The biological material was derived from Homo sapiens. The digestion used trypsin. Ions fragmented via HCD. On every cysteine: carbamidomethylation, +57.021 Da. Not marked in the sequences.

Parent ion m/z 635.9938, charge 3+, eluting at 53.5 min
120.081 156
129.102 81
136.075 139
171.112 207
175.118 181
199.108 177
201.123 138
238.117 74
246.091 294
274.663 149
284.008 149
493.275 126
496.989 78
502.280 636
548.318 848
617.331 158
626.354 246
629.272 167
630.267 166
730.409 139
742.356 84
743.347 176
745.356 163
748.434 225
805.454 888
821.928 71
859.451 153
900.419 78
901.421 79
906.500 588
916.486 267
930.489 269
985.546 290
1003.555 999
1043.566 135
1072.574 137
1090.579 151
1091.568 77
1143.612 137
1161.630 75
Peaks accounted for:
- y(1), 175.118
- y(4), 548.318
- y(4)^2+, 274.663
- y(6), 748.434
- y(7), 805.454
- y(8), 906.500
- y(9), 1003.555
- y(9)^2+, 502.280
- y(10), 1090.579
- y(11), 1161.630
- b(2), 246.091
- b(7), 745.356
- y(5)-18, 617.331
- y(9)-18, 985.546
- y(9)-18^2+, 493.275
- y(10)-18, 1072.574
- y(11)-18, 1143.612
- int(GL), 171.112
- int(PT), 199.108
- int(SL), 201.123
- imm. Y, 136.075
Assignment: MNAN[Deamidated]SLLASPTGLSPYLR
Est. probability: 95%
Close rivals: nothing close
Chemical formula: C83H136N22O27S
Precursor mass error: -3.7 ppm
Cleavages seen: 9 of 17
Measured neutral mass: 1904.960 Da